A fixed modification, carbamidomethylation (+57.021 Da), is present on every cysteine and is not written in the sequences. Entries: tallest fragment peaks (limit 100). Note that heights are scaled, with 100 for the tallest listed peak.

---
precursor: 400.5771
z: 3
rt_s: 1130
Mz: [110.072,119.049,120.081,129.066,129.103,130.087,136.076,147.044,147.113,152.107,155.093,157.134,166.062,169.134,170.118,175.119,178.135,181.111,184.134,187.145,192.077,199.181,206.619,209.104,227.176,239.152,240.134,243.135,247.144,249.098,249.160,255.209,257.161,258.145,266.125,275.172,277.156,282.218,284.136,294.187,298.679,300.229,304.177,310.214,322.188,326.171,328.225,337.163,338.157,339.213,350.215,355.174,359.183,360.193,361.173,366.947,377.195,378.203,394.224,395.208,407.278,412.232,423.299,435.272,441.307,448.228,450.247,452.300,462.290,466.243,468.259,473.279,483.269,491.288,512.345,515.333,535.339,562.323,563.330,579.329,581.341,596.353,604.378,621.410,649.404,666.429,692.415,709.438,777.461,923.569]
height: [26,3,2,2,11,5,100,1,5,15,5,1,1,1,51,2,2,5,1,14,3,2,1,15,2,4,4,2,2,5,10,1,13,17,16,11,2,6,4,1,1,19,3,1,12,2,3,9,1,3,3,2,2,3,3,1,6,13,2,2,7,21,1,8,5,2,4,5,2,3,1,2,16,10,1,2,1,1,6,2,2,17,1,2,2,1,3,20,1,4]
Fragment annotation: 110.072 -> imm. H; 129.103 -> y1-H2O; 130.087 -> y1-NH3; 136.076 -> imm. Y; 147.113 -> y1; 199.181 -> int. LL-CO; 206.619 -> y3²⁺; 209.104 -> int. AH; 227.176 -> int. LL; 249.160 -> a2; 257.161 -> y2-H2O; 258.145 -> y2-NH3; 266.125 -> int. HQ; 275.172 -> y2; 277.156 -> b2; 298.679 -> y5²⁺; 300.229 -> int. K(+86.04)L-CO; 322.188 -> int. LAH; 328.225 -> int. K(+86.04)L; 337.163 -> int. AHQ; 378.203 -> int. YK(+86.04); 394.224 -> y3-H2O; 395.208 -> y3-NH3; 412.232 -> y3; 435.272 -> int. LLAH; 441.307 -> int. K(+86.04)LL; 450.247 -> int. LAHQ; 462.290 -> y7²⁺; 466.243 -> y4-NH3; 473.279 -> b3-H2O; 483.269 -> y4; 491.288 -> b3; 512.345 -> int. K(+86.04)LLA; 579.329 -> y5-NH3; 596.353 -> y5; 604.378 -> b4; 692.415 -> y6-NH3; 709.438 -> y6; 923.569 -> y7
Interpretation: IYK(+86.04)LLAHQK
Reliability: probable
Modifications: hydroxyisobutyrylation on K3
Precursor error: +1.7 ppm
Bonds covered: 7 of 8
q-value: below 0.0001
Source protein: ATP-dependent 6-phosphofructokinase, liver type (Pfkl, P12382)
Position in protein: 384-392
Stretches of unproven order: I1-Y2

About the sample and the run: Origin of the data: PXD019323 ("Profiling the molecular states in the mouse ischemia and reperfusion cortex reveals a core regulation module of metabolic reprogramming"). The origin of the sample is Mus musculus. enzyme=trypsin. Instrument used: Q Exactive Plus. Fragmentation used: HCD.